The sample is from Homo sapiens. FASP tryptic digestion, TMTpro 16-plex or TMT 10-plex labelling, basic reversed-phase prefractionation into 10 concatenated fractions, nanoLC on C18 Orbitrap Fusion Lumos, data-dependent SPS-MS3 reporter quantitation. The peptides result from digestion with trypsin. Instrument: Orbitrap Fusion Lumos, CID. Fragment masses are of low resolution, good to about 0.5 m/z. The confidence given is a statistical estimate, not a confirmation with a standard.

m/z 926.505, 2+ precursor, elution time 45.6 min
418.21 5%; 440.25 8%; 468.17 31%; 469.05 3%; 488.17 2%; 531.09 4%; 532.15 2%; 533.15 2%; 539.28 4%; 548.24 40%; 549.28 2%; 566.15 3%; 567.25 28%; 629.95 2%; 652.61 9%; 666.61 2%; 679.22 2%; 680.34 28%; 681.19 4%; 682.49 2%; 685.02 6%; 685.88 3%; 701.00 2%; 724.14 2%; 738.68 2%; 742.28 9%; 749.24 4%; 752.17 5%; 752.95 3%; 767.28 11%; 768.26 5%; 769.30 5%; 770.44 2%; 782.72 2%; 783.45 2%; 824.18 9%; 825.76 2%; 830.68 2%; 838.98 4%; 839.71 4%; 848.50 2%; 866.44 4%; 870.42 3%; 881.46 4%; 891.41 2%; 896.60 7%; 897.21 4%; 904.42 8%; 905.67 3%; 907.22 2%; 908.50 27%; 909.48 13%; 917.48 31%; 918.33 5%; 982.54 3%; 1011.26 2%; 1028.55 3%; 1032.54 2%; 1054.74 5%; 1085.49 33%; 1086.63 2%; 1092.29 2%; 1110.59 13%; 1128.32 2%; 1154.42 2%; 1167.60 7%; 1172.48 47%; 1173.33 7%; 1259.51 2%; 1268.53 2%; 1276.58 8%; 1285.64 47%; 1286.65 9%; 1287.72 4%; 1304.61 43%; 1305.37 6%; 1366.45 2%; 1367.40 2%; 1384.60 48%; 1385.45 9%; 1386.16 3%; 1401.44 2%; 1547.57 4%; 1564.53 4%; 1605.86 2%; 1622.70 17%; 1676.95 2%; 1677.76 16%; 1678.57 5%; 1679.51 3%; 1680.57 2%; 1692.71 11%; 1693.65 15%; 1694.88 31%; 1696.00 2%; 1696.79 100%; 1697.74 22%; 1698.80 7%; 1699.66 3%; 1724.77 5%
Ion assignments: 548.24 -> y4, 742.28 -> y6, 870.42 -> y7, 1028.55 -> y9, 1085.49 -> y10, 1172.48 -> y11, 1285.64 -> y12, 1384.60 -> y13, 468.17 -> b1, 567.25 -> b2, 680.34 -> b3, 767.28 -> b4, 982.54 -> b7, 1110.59 -> b8, 1167.60 -> b9, 1304.61 -> b10, 1677.76 -> b13, 1268.53 -> y12-NH3, 440.25 -> a1, 539.28 -> a2, 1276.58 -> a10, 917.48 -> precursor-H2O++, 469.05 -> b1 iso1, 681.19 -> b3 iso1, 768.26 -> b4 iso1, 1086.63 -> y10 iso1, 1173.33 -> y11 iso1, 1286.65 -> y12 iso1, 1385.45 -> y13 iso1, 1678.57 -> b13 iso1
Putative peptide: (tmtpro)-YVLSGTGQGHPYIR [near certain, 99%]
Modifications: a TMTpro tag on the N-terminus
Theoretical neutral mass: 1850.9964 Da
Backbone bonds with an ion: 10 of 13
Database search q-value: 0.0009
Neutral mass: 1850.995 Da
Residues the ladder does not order: T6-G7, P11-I13